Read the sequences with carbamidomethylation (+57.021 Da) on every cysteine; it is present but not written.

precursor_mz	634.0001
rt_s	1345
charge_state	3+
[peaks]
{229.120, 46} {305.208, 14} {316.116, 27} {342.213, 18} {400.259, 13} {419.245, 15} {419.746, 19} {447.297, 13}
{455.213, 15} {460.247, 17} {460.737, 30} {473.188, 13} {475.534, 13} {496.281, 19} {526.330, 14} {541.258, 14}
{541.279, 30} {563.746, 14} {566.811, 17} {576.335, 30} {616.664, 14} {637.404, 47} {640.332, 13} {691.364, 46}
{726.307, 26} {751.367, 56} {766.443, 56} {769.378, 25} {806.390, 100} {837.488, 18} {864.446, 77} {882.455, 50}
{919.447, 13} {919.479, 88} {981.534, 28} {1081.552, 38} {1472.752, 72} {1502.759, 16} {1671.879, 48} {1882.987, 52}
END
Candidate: EVAKPN[Deamidated]ELVLDDETAKK
Conf.: near certain
PTMs: deamidation on N6
Calculated monoisotopic mass: 1898.9837 Da
Intensity explained: 58%
Cleavages seen: 10 of 16
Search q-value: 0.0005
Protein: Trigger factor (tig, Q57DK9)
Protein positions: 247-263
Observed mass: 1898.978 Da
Order not fixed by the main ion series: E1-V2, A3-K4, P5-N6, T14-K17
Marked peaks:
y7 806.390
y8 919.479
b8-H2O 864.446
y13 1472.752
b7-H2O 751.367
b8 882.455
y15 1671.879
b2 229.120
y6 691.364
y5 576.335
b9 981.534
b7 769.378
y8++ 460.247
internal PN[Deamidated]EL 455.213
internal LDDE 473.188
b6 640.332
y4 447.297

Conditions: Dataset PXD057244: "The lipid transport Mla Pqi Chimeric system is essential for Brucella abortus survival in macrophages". The biological material was derived from Brucella abortus. Sample details: material: cell lysate; extract: Strep-tag affinity pull-down of MpcA (MagStrep XT beads). Protease used: trypsin. Mass spectrometer used: timsTOF Pro.